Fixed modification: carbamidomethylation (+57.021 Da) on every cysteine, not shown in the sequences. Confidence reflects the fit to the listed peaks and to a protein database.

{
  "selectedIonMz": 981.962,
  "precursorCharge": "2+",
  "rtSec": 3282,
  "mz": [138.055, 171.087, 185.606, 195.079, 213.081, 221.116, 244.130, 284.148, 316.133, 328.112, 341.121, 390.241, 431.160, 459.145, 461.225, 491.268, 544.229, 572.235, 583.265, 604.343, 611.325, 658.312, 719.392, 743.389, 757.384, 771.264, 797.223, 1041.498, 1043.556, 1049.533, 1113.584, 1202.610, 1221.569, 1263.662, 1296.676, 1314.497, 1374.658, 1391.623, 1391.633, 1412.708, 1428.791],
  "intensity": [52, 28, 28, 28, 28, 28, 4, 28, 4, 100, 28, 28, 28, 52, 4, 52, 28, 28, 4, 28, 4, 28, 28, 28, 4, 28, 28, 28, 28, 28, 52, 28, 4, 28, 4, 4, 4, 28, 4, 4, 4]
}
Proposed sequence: DPDMLQDVCVADLTSGVK (high)
Modifications: only the fixed ones | Explained intensity: 47% | Bonds covered: 10 of 17 | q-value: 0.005 | From protein: Germin-like protein (VIT_14s0060g00120, Q0MYQ7) | Residues: 22-39 | Termini: one end was not made by the enzyme
Peaks accounted for: 390.241 -> y4, 491.268 -> y5, 604.343 -> y6, 719.392 -> y7, 1049.533 -> y10, 1263.662 -> y12, 1391.633 -> y13, 213.081 -> b2, 328.112 -> b3, 459.145 -> b4, 572.235 -> b5, 1374.658 -> y13-NH3, 195.079 -> b2-H2O, 431.160 -> a4, 244.130 -> SGV internal

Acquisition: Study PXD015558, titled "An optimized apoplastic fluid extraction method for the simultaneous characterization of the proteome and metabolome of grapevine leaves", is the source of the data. Taxonomy: Vitis vinifera. The sample: material: leaf apoplastic fluid; extract: apoplastic proteins, methanol/ammonium acetate precipitated, in-gel trypsin digest. Enzymatic digestion was performed using trypsin. Acquisition was done on TripleTOF 6600.